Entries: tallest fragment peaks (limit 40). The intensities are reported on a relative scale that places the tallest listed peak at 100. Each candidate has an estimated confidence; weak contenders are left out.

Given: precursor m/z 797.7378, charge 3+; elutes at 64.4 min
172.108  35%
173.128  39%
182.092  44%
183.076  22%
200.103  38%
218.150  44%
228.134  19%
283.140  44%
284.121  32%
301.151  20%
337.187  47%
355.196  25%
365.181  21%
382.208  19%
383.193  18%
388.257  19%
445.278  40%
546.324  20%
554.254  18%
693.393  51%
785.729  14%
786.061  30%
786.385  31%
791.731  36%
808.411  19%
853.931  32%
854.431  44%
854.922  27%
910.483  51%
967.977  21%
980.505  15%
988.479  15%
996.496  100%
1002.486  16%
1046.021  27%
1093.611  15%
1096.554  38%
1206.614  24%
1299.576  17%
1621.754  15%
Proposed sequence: QATVGDINTERPGMLDFTGK(+42.01)AK (99%)
Modifications: acetylation on K20
Precursor mass error: +0.7 ppm
Intensity explained: 74%
Backbone bonds with an ion: 13 of 21
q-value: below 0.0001
Fragment assignments: 172.11 -> a2; 182.09 -> b2-18; 183.08 -> b2-17; 200.10 -> b2; 218.15 -> y2; 228.13 -> IN internal; 283.14 -> b3-18; 284.12 -> b3-17; 301.15 -> b3; 382.21 -> b4-18; 383.19 -> b4-17; 388.26 -> y3; 445.28 -> y4; 546.32 -> y5; 554.25 -> b6-18; 693.39 -> y6; 791.73 -> prec-18^3; 808.41 -> y7; 853.93 -> y15^2; 854.43 -> y15^2 isotope; 910.48 -> y16^2; 967.98 -> y17^2; 996.50 -> y18^2; 1002.49 -> b19^2; 1046.02 -> y19^2; 1096.55 -> y20^2; 1206.61 -> y11

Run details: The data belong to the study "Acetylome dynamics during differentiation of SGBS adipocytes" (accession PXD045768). The sample under study is from Homo sapiens. Conditions of this sample: strain: SGBS; material: differentiating adipocytes (cells); treatment: adipogenic differentiation; extract: acetyl-lysine immunoaffinity enriched peptides. The proteins underwent trypsin digestion. Instrument for these spectra: Q Exactive HF.